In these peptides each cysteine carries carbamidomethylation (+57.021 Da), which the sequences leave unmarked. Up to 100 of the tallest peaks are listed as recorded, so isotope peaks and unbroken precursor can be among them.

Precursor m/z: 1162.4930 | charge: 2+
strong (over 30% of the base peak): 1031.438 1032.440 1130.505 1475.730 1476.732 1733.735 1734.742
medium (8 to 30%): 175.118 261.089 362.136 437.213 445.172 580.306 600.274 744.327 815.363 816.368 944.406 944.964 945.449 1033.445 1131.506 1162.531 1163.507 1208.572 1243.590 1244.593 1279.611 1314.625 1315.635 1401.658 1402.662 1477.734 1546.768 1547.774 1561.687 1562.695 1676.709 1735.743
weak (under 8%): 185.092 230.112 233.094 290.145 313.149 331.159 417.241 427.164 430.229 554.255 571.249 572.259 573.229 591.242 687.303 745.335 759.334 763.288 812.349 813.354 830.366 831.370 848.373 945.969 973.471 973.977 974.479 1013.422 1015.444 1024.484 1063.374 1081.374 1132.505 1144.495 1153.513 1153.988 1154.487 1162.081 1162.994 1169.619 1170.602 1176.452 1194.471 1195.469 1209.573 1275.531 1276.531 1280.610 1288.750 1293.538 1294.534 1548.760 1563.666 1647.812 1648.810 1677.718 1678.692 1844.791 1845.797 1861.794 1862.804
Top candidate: METTQGDCSALVSEAGSYFDR - 99%
Chemical formula: C95H146N26O38S2; Theoretical neutral mass: 2322.9733 Da; Precursor error: -0.8 ppm; Explained intensity: 66%; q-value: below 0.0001
Annotated peaks: y(9) (1031.438) | y(10) (1130.505) | y(9)+i (1032.440) | y(16) (1733.735) | y(16)+i (1734.742) | y(7) (815.363) | y(6) (744.327) | y(11) (1243.590) | y(10)+i (1131.506) | y(13) (1401.658) | y(1) (175.118) | y(8) (944.406) | y(11)+i (1244.593) | y(12) (1314.625) | y(14) (1561.687) | y(14)+i (1562.695) | b(2) (261.089) | y(16)+2i (1735.743) | y(4) (600.274) | y(9)+2i (1033.445) | y(13)+i (1402.662) | y(3) (437.213) | b(4)-H2O (445.172) | y(7)+i (816.368) | y(15) (1676.709) | b(3) (362.136) | y(12)+i (1315.635) | y(17) (1861.794) | y(6)+i (745.335) | b(11) (1194.471) | y(5) (687.303) | y(15)+i (1677.718) | y(17)+i (1862.804) | y(2) (290.145) | y(10)+2i (1132.505) | b(10)-H2O (1063.374) | b(7) (763.288) | b(12) (1293.538) | b(5) (591.242) | b(5)-H2O (573.229) | b(12)-H2O (1275.531) | y(9)-H2O (1013.422) | internal TQ (230.112) | b(12)+i (1294.534) | b(11)+i (1195.469) | b(12)-H2O+i (1276.531) | b(11)-H2O (1176.452) | internal TTQ-H2O (313.149) | internal TTQ (331.159) | a(2) (233.094)

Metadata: Experimental condition: organism: Synechococcus; treatment: cyanophage infection. The protein sample was treated with trypsin for digestion. Instrument = Q Exactive; fragmentation = HCD.